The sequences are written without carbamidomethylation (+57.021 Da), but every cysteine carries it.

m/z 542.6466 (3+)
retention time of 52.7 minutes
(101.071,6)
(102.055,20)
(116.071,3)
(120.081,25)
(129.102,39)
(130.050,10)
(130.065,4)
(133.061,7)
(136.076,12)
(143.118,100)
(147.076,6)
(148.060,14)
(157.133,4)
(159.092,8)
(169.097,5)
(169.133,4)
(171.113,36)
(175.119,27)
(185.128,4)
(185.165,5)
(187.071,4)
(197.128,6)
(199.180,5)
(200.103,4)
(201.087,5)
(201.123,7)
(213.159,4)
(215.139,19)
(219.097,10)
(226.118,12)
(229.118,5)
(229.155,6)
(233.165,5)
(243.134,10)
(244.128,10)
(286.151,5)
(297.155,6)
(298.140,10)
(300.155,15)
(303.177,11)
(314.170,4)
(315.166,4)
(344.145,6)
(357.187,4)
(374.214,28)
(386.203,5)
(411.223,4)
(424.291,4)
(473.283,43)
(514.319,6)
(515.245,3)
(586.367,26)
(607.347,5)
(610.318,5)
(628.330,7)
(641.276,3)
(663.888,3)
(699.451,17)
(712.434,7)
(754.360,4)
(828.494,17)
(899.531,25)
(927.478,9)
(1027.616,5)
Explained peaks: 101.071 = imm(Q) | 102.055 = imm(E) | 143.118 = a2 | 157.133 = internal LA-CO | 171.113 = b2 | 175.119 = y1 | 185.128 = internal LA | 185.165 = internal LV-CO | 187.071 = internal AD | 200.103 = internal AQ | 201.087 = internal AE | 213.159 = internal LV | 215.139 = internal IE-CO | 243.134 = internal IE | 244.128 = internal DK | 286.151 = y2-NH3 | 300.155 = b3 | 303.177 = y2 | 314.170 = internal ELA | 315.166 = internal ADK | 357.187 = y3-NH3 | 374.214 = y3 | 386.203 = internal ADKA | 473.283 = y4 | 514.319 = y9++ | 586.367 = y5 | 607.347 = y11++ | 663.888 = y12++ | 699.451 = y6 | 828.494 = y7 | 899.531 = y8 | 927.478 = b9 | 1027.616 = y9
Call: GIELADKAELLVAQR
Probability correct: 99%
Molecular formula: C71H124N20O23; Matched intensity: 66%; Cleavages seen: 12 of 14; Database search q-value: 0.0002; Source protein: Plastoquinone biosynthesis coenzyme/ Coq4 family protein (Synpcc7942_0304, Q31RI3); Position in protein: 181-195; Neutral mass: 1624.918 Da; Stretches of unproven order: G1-I2, A5-D6

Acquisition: Source species: Synechococcus elongatus PCC 7942 = FACHB-805. The sample: strain: PCC 7942; material: isolated thylakoid membranes; genotype: wild type; medium: BG11; treatment: growth light (40 µmol photons m-2 s-1); time: 14 days. The sample was digested using trypsin. For these measurements the instrument was Q Exactive.